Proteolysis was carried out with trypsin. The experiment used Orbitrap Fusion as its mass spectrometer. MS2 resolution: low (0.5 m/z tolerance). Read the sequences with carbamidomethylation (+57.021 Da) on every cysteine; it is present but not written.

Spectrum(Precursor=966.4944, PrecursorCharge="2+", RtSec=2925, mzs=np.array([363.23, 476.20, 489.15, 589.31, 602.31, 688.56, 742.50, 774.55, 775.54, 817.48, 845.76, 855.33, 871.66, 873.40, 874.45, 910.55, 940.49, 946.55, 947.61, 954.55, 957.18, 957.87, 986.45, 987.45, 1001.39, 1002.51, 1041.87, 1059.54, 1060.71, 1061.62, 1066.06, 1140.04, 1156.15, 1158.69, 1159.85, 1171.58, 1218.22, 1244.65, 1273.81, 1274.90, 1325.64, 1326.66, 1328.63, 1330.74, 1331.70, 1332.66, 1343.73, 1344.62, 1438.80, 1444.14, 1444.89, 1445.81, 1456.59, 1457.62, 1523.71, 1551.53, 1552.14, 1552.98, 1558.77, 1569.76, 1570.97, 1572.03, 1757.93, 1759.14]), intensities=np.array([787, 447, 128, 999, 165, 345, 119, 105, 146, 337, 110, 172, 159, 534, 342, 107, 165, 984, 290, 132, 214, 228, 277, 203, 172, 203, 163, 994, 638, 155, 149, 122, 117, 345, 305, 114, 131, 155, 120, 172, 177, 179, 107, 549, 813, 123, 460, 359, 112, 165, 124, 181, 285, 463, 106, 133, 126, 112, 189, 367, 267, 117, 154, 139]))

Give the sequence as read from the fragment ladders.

A precursor at m/z 966.4944 with charge 2+ means a neutral mass of 1930.974 Da.

The y series goes from the C-terminus, and its starting value is water plus a proton (19.018):
y 363.23: +344.21 = a gap, not read here
y 476.20: +112.97 = L/I
y 589.31: +113.11 = L/I
y 688.56: +99.25 = V
y 817.48: +128.92 = E
y 946.55: +129.07 = E
y 1059.54: +112.99 = L/I
y 1158.69: +99.15 = V
y 1273.81: +115.12 = D
y 1330.74: +56.93 = G
y 1558.77: +228.03 = a gap that may be D + L/I, or E + V, or M + P, or N + N (this step gives no order)
Step from the last y ion to MH+: 373.21 = a gap, not read here

b-ion series, N-terminus onward, starting at 1.007 (a proton):
b 489.15: +488.14 = a gap, not read here
b 602.31: +113.16 = L/I
b 873.40: +271.09 = a gap that may be D + R (this step gives no order)
b 986.45: +113.05 = L/I
b 1244.65: +258.20 = possibly E + E
b 1343.73: +99.08 = V
b 1456.59: +112.86 = L/I
b 1569.76: +113.17 = L/I
b 1757.93: +188.17 = a gap that may be G + M, or S + T (this step gives no order)
End of the b ladder to MH+ - H2O: 156.04 = R

Joining the ladders at b 489.15 and y 1558.77: 114.93 = D

So far the sequence reads (373.21 Da)DLGDVLEEVLL(188.17 Da)R, with masses in place of the unread parts. L = Leu or Ile.

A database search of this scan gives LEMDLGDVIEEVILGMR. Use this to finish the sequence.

LEM weighs 373.167, for the gap of 373.21.
GM weighs 188.062, for the gap of 188.17.
The whole peptide comes to 1930.974 Da, against 1930.974 measured.

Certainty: very strong, 99%
Ion assignments: y5 (589.31) | y9 (1059.54) | y8 (946.55) | y3 (363.23) | y9 isotope (1060.71) | y12 (1330.74) | b8 (873.40) | b12 (1343.73) | y4 (476.20) | b14 (1569.76) | b12 isotope (1344.62) | y6 (688.56) | y10 (1158.69) | b8 isotope (874.45) | y7 (817.48) | y10 isotope (1159.85) | y8 isotope (947.61) | b13 (1456.59) | b9 (986.45) | b9 isotope (987.45) | y14 (1558.77) | b12-H2O (1325.64) | b8-H2O (855.33) | b5 (602.31) | b11 (1244.65) | b16 (1757.93) | b4 (489.15) | y11 (1273.81) | b13-H2O (1438.80)